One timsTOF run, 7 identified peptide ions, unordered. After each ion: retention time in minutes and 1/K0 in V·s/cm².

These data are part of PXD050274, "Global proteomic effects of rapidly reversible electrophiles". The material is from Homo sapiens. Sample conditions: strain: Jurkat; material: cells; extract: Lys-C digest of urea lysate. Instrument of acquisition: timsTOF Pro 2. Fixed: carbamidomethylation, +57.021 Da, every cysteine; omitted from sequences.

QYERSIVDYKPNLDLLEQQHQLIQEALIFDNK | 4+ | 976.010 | 44.5 min | 0.982
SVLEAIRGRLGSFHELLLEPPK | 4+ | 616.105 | 42.5 min | 0.902
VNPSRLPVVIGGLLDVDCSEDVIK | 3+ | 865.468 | 45.3 min | 0.990
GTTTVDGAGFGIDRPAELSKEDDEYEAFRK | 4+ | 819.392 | 31.5 min | 1.010
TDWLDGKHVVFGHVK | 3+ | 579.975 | 29.7 min | 0.854
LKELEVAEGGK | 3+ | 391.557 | 21.6 min | 0.741
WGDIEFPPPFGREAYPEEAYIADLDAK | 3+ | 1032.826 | 47.3 min | 1.041